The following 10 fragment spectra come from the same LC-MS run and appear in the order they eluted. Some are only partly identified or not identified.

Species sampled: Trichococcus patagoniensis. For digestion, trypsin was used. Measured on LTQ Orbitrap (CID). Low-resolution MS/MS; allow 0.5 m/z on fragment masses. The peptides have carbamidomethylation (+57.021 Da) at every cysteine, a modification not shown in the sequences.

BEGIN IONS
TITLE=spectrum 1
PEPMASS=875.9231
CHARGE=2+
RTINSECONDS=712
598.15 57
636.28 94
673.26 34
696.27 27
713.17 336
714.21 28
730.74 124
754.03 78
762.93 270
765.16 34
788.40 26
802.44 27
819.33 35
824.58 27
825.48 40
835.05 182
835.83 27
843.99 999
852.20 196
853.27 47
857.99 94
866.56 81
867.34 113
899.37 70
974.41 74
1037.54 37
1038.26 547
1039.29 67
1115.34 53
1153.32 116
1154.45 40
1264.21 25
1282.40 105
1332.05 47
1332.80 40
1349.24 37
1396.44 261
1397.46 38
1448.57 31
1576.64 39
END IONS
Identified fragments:
y5	636.28
y6 +E	765.16
y7 +S	852.20
y9 +GE	1038.26
y10 +D	1153.32
y11 +E	1282.40
y12 +N	1396.44
y13(2+) +K	762.93
y14(2+) +L	819.33
b5	598.15
b6 +D	713.17
b8 +GE	899.37
b10 +SE	1115.34
b13 +SM[Oxidation]V	1448.57
b14 +Q	1576.64
b6-NH3	696.27
parent-H2O(2+)	866.56
b6 isotope	714.21
y7 isotope	853.27
y9 isotope	1039.29
y10 isotope	1154.45
y12 isotope	1397.46
Likeliest peptide: LLKNEDGESESM[Oxidation]VQR, 99%
Calculated mass: 1749.8203 Da; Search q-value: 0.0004; Measured neutral mass: 1749.832 Da

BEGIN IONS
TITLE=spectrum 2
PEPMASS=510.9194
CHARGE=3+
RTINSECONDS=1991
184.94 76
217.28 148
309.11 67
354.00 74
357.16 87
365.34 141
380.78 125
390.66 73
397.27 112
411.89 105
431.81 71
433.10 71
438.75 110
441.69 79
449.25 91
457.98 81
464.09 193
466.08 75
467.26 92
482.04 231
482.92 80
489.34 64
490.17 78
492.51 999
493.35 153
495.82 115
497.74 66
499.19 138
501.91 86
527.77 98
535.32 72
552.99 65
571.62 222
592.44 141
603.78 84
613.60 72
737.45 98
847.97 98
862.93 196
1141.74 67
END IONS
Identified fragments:
y6(2+)	390.66
y8(2+) +FG	492.51
b8(2+)	433.10
b10 +IY	1141.74
b10(2+)	571.62
y4-H2O	535.32
Likeliest peptide: NM[Oxidation]NATFGLIYSQR, 80%
Measured neutral mass: 1529.736 Da

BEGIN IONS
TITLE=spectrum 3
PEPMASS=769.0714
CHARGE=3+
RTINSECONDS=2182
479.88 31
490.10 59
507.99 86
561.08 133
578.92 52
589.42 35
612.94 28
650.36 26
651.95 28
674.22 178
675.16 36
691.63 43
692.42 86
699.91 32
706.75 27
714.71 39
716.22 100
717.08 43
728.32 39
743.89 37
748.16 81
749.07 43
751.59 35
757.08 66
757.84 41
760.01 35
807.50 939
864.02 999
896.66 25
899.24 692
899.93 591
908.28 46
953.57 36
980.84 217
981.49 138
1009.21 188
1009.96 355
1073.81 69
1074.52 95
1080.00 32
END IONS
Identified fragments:
y15(2+)	807.50
y16(2+) +I	864.02
y17(2+) +A	899.24
y18(2+) +Y	980.84
y19(2+) +G	1009.96
y20(2+) +E	1074.52
y20(3+)	716.22
b5	507.99
b21(2+)	1080.00
b5-H2O	490.10
b6-H2O	561.08
b7-H2O	674.22
b7-H2O isotope	675.16
Likeliest peptide: GTEGYAISPETAGNKVDLELLK, 90%
Calculated mass: 2304.1849 Da; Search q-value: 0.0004; Measured neutral mass: 2304.192 Da

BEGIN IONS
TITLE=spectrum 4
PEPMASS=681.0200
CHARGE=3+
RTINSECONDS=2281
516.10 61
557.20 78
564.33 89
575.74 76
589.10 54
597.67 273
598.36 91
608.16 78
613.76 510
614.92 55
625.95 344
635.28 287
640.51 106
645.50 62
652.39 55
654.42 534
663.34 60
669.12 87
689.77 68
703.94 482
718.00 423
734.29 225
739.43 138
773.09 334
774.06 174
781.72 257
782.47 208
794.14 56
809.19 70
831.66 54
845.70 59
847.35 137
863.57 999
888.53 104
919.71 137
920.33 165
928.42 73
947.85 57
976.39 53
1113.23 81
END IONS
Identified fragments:
y6	564.33
y7 +A	635.28
y8 +V	734.29
y9 +L	847.35
y10 +E	976.39
y11(2+) +H	557.20
y12(2+) +H	625.95
y14(2+) +AI	718.00
y15(2+) +Q	781.72
y16(2+) +Y	863.57
y17(2+) +L	920.33
y17(3+)	613.76
b8	928.42
b10(2+) +HE	597.67
b11(2+) +L	654.42
b12(2+) +V	703.94
b13(2+) +A	739.43
b18(2+)	947.85
b17-H2O(2+)	888.53
Likeliest peptide: SDLYQAIHHELVASASATK, 99%
Calculated mass: 2040.0276 Da; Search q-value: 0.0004; Measured neutral mass: 2040.038 Da

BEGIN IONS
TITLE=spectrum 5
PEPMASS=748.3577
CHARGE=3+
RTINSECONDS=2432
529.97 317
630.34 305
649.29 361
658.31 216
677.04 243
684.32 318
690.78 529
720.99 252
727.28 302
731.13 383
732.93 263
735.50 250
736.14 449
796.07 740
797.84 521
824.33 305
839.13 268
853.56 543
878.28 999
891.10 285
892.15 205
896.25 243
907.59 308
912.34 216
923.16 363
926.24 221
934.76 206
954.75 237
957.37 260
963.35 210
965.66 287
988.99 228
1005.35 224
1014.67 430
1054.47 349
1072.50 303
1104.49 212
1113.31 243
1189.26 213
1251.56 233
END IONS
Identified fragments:
y11(2+)	677.04
y13(2+) +QN	797.84
y16(2+) +VGY	957.37
b7	649.29
b10 +QNY	1054.47
b13(2+) +PDN	690.78
Likeliest peptide: GSNAVGYQNYPDNGLEEFIR, 90%
Calculated mass: 2242.0291 Da; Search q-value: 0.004; Measured neutral mass: 2242.051 Da

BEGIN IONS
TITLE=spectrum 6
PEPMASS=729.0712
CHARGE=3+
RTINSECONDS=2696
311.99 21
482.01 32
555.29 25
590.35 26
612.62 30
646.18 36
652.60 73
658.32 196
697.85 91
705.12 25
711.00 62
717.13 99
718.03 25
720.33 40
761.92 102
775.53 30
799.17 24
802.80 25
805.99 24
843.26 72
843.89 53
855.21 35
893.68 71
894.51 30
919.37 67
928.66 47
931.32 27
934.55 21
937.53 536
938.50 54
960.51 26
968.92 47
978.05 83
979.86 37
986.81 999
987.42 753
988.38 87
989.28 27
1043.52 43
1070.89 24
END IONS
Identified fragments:
y14(2+)	697.85
y15(2+) +Q	761.92
y18(2+) +STY	937.53
y19(2+) +V	986.81
y19(3+)	658.32
y20(2+) +I	1043.52
y8-H2O	934.55
y19-H2O(2+)	978.05
Likeliest peptide: VIVSTYQAVSGAGLHALEELK, 90%
Calculated mass: 2184.1790 Da; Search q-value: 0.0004; Measured neutral mass: 2184.192 Da

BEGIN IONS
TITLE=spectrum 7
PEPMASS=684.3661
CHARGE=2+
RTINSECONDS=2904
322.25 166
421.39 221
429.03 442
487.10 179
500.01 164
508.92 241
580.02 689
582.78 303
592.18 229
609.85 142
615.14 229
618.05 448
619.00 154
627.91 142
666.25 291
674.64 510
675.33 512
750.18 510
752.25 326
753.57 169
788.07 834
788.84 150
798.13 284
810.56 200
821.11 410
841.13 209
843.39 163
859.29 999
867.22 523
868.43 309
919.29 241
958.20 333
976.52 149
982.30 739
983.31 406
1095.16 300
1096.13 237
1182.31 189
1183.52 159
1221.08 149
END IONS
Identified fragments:
y6	618.05
y8 +GL	788.07
y9 +A	859.29
y10 +V	958.20
b4	508.92
b5 +A	580.02
b7 +GL	750.18
b8 +A	821.11
y9-H2O	841.13
parent-H2O(2+)	675.33
Likeliest peptide: DFFVAGLADTLAK, 90%
Calculated mass: 1366.7133 Da; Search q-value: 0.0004; Measured neutral mass: 1366.718 Da

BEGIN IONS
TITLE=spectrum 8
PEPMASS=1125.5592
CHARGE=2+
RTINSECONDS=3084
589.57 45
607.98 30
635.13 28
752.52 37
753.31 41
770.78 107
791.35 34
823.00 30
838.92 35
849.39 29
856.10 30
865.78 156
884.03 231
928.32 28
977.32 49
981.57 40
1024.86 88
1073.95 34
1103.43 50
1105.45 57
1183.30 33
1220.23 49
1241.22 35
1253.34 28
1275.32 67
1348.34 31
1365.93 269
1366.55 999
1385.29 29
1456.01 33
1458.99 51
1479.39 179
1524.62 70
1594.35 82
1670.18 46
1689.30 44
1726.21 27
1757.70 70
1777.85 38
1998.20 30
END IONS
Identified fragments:
y7	791.35
y9 +DA	977.32
y11(2+) +EY	635.13
y12 +P	1366.55
y13 +L	1479.39
y14 +D	1594.35
y15 +Y	1757.70
b7	884.03
b14	1689.30
y12-H2O	1348.34
a7	856.10
Likeliest peptide: YISEYDLPEYDAMVLTLSK, 90%
Calculated mass: 2249.0814 Da; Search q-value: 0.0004; Measured neutral mass: 2249.104 Da

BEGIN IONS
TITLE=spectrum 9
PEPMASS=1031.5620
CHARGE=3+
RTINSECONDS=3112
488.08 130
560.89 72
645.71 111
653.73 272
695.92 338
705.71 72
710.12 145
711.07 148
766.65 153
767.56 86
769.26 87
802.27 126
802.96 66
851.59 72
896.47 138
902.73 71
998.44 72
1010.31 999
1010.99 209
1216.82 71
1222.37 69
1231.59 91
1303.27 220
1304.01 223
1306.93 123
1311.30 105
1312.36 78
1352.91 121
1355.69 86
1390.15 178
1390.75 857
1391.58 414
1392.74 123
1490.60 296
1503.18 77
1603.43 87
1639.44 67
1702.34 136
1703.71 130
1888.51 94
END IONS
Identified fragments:
y12	1390.75
y24(2+)	1352.91
b9(2+)	560.89
b11(2+) +EG	653.73
b14(2+) +LLA	802.27
b10-H2O	1231.59
y4 or b4	488.08
y12(2+) or y19(3+)	695.92
y23(2+) or b23(2+)	1303.27
y12 isotope	1391.58
Likeliest peptide: M[Oxidation]LQVYKEVIEGLLAVPVYEGQKTPSER, 90%
Calculated mass: 3091.6264 Da; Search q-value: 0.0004; Measured neutral mass: 3091.664 Da

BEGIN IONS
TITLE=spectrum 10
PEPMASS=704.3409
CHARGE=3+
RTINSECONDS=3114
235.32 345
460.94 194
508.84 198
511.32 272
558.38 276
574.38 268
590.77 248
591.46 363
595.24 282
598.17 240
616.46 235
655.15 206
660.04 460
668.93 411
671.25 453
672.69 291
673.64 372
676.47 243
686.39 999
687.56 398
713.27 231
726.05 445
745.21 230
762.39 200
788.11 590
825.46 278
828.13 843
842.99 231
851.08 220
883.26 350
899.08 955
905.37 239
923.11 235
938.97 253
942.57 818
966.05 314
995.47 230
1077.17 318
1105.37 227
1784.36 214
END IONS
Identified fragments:
y16(2+)	942.57
a7 or y12-NH3(2+)	713.27
Likeliest peptide: NLVDVEAFEQDWNAYVAK, 60%
Measured neutral mass: 2110.001 Da